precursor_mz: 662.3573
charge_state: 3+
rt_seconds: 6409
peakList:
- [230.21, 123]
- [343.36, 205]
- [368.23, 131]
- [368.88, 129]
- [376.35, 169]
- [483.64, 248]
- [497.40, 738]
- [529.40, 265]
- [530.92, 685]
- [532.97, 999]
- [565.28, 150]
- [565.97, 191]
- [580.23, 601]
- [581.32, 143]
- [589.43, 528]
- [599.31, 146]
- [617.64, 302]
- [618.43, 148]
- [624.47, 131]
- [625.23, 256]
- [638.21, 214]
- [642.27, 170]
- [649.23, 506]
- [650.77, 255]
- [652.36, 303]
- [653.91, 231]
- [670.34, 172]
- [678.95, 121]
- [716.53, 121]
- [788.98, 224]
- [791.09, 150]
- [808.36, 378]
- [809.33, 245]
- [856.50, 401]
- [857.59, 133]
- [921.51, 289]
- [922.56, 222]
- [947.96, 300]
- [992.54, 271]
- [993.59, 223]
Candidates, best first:
- [TMT6plex]-GAALGAWHALGLNDYAR: 99%
Mods: a TMT 6/10/11-plex tag on the N-terminus; Formula: C87[13C]4H138N25[15N]O24; Bonds covered: 9 of 16
Assigned peaks:
376.35 y6 2+
497.40 b8 2+
532.97 b9 2+
565.28 y10 2+
589.43 b10 2+
599.31 b5
617.64 b11 2+
638.21 y5
652.36 b6-H2O
670.34 b6
788.98 b14 2+
808.36 y7
809.33 y7 isotope
856.50 b7
857.59 b7 isotope
921.51 y8
992.54 y9

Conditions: Sampled organism(s): Paratrimastix pyriformis. The sample: material: cells; tmt channels: differential centrifugation subcellular fractions (LOPIT). Proteolysis was carried out with trypsin. Setup: Orbitrap Fusion, CID. Expect fragment mass errors of up to 0.5 m/z.